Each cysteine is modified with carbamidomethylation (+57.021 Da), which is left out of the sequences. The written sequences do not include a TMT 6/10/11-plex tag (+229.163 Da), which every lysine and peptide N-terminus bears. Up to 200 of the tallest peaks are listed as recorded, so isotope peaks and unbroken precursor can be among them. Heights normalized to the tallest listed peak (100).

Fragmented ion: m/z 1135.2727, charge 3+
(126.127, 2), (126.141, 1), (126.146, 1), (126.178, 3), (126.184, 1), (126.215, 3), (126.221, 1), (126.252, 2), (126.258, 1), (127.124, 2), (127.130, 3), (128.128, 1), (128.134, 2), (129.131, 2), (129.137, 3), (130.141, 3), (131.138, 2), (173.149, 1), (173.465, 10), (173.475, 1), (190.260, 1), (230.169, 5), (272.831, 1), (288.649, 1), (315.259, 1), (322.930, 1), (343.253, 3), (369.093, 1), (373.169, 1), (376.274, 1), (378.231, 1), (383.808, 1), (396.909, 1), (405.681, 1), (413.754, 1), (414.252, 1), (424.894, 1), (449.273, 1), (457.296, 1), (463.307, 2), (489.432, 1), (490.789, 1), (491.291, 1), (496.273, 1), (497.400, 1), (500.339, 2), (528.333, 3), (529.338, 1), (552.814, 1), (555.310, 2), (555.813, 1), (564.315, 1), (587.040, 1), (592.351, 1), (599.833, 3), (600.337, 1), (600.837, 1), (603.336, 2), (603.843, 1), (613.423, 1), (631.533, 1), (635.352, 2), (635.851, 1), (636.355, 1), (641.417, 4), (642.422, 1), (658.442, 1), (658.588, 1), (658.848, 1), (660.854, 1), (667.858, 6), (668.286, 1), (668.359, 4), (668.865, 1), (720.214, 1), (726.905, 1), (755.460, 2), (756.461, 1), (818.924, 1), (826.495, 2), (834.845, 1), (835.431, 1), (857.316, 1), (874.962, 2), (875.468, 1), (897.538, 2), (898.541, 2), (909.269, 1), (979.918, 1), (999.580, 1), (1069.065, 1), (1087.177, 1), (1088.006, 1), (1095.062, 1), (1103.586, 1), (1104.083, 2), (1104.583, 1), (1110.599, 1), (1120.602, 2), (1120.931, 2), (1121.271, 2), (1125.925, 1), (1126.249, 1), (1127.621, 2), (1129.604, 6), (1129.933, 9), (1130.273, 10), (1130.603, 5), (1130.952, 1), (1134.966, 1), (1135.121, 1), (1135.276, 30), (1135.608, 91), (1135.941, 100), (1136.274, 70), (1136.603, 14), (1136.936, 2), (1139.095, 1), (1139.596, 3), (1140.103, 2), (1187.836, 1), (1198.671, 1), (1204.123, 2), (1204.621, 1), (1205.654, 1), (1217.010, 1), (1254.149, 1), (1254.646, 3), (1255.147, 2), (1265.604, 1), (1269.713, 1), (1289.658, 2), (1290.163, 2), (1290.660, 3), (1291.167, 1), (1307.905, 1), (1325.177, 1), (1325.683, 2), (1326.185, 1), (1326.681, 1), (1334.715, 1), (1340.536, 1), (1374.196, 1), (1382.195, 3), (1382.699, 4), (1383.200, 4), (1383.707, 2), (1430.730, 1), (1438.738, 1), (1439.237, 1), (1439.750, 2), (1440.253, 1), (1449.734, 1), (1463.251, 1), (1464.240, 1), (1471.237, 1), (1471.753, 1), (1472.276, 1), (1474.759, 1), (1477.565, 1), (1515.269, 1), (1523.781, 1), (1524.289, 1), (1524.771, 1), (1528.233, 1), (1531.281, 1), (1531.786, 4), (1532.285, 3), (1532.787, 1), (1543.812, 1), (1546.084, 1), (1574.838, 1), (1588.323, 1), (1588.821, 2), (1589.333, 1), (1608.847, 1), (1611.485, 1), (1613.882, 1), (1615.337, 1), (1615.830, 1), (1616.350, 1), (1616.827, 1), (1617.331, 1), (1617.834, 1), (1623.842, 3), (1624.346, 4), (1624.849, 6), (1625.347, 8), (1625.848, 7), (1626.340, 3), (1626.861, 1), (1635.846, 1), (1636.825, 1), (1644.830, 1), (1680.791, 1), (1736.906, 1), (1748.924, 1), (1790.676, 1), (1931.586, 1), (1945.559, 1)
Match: INAINAATEAACLILSVDETIRNEESK
Conf.: near certain, 99%
Mods: only the fixed ones | Formula: C139[13C]8H249N37[15N]2O50S | Matched intensity: 74% | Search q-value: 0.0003 | Protein match: T-complex protein 1 subunit eta (CTHT_0018870, G0S2X8) | Taxon: Chaetomium thermophilum | Precursor neutral mass: 3402.796 Da
Identified fragments: 126.127: tag reporter; 127.124: tag reporter; 127.130: tag reporter; 128.128: tag reporter; 128.134: tag reporter; 129.131: tag reporter; 129.137: tag reporter; 130.141: tag reporter; 131.138: tag reporter; 230.169: intact tag; 315.259: a1; 343.253: b1; 373.169: int. AATE; 376.274: y1; 457.296: b2; 463.307: y2; 496.273: y6 2+; 500.339: a3; 528.333: b3; 529.338: b3 M+1; 552.814: y7 2+; 592.351: y3; 603.336: y8 2+; 603.843: y8 2+ M+1; 613.423: a4; 641.417: b4; 642.422: b4 M+1; 658.848: y9-H2O 2+; 667.858: y9 2+; 668.359: y9 2+ M+1; 668.865: y9 2+ M+2; 755.460: b5; 756.461: b5 M+1; 826.495: b6; 835.431: y5; 874.962: y13 2+; 875.468: y13 2+ M+1; 897.538: b7; 898.541: b7 M+1; 1095.062: y17-NH3 2+; 1103.586: y17 2+; 1104.083: y17 2+ M+1; 1104.583: y17 2+ M+2; 1110.599: b9-NH3; 1127.621: b9; 1129.604: p-NH3 3+; 1129.933: p-NH3 3+ M+1; 1130.273: p-NH3 3+ M+2; 1130.603: p-NH3 3+ M+3; 1135.276: p 3+; 1135.608: p 3+ M+1; 1135.941: p 3+ M+2; 1136.274: p 3+ M+3; 1139.095: y18 2+; 1139.596: y18 2+ M+1; 1140.103: y18 2+ M+2; 1198.671: b10; 1205.654: y8; 1254.149: y20 2+; 1254.646: y20 2+ M+1; 1255.147: y20 2+ M+2; 1269.713: b11; 1289.658: y21 2+; 1290.163: y21 2+ M+1; 1290.660: y21 2+ M+2; 1291.167: y21 2+ M+3; 1325.177: y22 2+; 1325.683: y22 2+ M+1; 1326.185: y22 2+ M+2; 1326.681: y22 2+ M+3; 1334.715: y9; 1382.195: y23 2+; 1382.699: y23 2+ M+1; 1383.200: y23 2+ M+2; 1383.707: y23 2+ M+3; 1438.738: y24 2+; 1439.237: y24 2+ M+1; 1439.750: y24 2+ M+2; 1440.253: y24 2+ M+3; 1449.734: y10; 1471.237: b25 2+; 1531.281: y26 2+; 1531.786: y11-NH3; 1532.787: y11-NH3 M+1; 1635.846: y12; 1748.924: y13

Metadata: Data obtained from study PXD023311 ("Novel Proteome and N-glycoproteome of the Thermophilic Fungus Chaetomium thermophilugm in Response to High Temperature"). Material from Thermochaetoides thermophila was analysed. Sample conditions: strain: CGMCC 3.17990; material: mycelium; medium: CCM medium; time: 3 days growth; temperature: 30, 50 and 55 °C mixed in one TMT set; fraction: 7. Proteins were proteolysed with trypsin. Note that the data were acquired on Q Exactive Plus with HCD fragmentation.